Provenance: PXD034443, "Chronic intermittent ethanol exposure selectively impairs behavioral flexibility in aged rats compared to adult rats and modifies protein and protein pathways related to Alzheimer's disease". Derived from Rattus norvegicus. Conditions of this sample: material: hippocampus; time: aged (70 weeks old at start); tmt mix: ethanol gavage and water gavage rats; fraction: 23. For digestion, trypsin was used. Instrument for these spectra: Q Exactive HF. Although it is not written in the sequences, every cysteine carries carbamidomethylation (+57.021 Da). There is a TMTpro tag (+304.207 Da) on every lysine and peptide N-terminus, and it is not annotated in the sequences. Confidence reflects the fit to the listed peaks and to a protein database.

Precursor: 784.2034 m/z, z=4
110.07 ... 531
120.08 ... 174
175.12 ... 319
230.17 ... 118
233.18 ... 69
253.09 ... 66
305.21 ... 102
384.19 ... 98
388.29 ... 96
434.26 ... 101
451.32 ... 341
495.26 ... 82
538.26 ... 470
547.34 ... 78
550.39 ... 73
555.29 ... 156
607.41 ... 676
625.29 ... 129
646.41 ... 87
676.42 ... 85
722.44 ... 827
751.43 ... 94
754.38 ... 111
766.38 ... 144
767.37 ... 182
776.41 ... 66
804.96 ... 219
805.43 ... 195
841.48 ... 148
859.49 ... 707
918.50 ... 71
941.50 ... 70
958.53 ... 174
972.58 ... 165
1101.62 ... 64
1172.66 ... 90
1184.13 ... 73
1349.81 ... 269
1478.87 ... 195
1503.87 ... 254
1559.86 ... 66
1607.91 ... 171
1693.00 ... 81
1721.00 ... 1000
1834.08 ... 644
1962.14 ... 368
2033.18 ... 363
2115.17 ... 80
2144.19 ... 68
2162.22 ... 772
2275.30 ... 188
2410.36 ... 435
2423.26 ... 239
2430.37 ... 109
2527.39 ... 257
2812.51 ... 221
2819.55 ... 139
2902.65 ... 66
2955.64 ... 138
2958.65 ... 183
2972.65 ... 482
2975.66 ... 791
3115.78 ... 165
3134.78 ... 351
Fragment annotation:
y1+ +K: 451.32
y2+ +V: 550.39
y3+ +G: 607.41
y4+ +N(+0.98): 722.44
y5+ +H: 859.49
y6+ +I: 972.58
y7+ +E: 1101.62
y8+ +A: 1172.66
b1+ +E: 434.26
b2+ +I: 547.34
b4+ +EE: 805.43
b7+ +LKQ: 1478.87
b8+ +E: 1607.91
b9+ +L: 1721.00
b10+ +I: 1834.08
b11+ +Q: 1962.14
b12+ +A: 2033.18
b13+ +E: 2162.22
b14+ +I: 2275.30
b16+ +HN(+0.98): 2527.39
a9+: 1693.00
internal-HN(+0.98): 253.09
imm. H: 110.07
tag ion: 305.21
Proposed peptide: EIEELKQELIQAEIHN(+0.98)GVK
How sure: high
Mods: deamidation on N16
Mass error: -0.2 ppm
Intensity explained: 52%
Backbone bonds with an ion: 15 of 18
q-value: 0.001
From protein: Aminoacyl tRNA synthetase complex-interacting multifunctional protein 1 (Aimp1, Q4G079)
Position in protein: 73-91
Organism: Rattus norvegicus
Stretches of unproven order: L5-Q7